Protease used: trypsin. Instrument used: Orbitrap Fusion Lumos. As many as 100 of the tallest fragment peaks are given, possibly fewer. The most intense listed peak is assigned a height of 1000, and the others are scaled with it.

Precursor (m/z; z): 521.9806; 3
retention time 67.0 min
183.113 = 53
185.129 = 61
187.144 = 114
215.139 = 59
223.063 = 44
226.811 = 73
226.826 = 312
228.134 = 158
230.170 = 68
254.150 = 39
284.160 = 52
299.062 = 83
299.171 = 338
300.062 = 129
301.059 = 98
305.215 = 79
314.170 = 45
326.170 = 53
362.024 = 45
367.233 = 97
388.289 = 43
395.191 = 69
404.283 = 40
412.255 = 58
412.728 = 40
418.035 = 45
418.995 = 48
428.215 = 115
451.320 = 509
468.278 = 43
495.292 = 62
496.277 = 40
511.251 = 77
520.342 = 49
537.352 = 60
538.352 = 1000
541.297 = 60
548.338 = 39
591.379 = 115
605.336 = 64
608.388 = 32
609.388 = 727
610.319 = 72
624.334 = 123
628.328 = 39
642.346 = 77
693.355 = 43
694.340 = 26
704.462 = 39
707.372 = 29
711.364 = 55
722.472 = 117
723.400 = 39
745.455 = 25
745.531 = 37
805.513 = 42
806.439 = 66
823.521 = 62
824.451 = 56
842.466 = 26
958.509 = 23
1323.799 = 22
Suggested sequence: INALETVTIASK[TMTpro]
Confidence in the match: 0.99
PTMs: a TMTpro tag on K12; Cleavages seen: 10 of 11; Order not fixed by the main ion series: I1-N2
Peak identities: 451.320 y1, 538.352 y2, 609.388 y3, 722.472 y4, 823.521 y5, 228.134 b2, 299.171 b3, 412.255 b4, 541.297 b5, 642.346 b6, 842.466 b8, 520.342 y2-H2O, 591.379 y3-H2O, 704.462 y4-H2O, 805.513 y5-H2O, 624.334 b6-H2O, 723.400 b7-H2O, 824.451 b8-H2O, 185.129 int(AL), 187.144 int(TI-CO), 215.139 int(TI), 314.170 int(ALE), 428.215 int(NALE), 305.215 tag ion